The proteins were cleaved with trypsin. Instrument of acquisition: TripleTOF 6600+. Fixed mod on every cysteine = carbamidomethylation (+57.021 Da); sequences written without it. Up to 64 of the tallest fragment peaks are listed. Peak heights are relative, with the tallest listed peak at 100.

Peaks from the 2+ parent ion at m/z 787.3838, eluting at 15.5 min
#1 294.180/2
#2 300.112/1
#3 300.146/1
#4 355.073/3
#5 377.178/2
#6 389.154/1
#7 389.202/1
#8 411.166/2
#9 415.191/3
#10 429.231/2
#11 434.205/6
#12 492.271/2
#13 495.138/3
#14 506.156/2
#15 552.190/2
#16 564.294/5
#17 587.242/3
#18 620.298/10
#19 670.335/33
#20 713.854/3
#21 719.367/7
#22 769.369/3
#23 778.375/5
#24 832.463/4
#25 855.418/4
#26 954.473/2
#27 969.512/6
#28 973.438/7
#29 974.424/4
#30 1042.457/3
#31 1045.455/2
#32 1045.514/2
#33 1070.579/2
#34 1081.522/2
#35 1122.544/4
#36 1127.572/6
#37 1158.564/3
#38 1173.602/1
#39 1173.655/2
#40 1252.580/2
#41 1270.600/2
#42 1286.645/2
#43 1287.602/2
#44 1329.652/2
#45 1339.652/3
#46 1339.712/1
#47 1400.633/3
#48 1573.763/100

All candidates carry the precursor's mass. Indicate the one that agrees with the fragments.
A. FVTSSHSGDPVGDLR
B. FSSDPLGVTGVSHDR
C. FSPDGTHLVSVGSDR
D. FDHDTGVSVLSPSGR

(C)
Totals of matched b and y ions: 1 for A, 3 for B, 13 for C and 2 for D.

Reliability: 0.99
Annotation: 377.178 (y3), 434.205 (y4), 620.298 (y6), 719.367 (y7), 832.463 (y8), 969.512 (y9), 1070.579 (y10), 1127.572 (y11), 564.294 (y11(2+)), 1339.652 (y13), 670.335 (y13(2+)), 713.854 (y14(2+)), 954.473 (b9), 587.242 (b6-H2O), 1122.544 (b11-H2O), 778.375 (prec-H2O(2+)), 1573.763 (prec)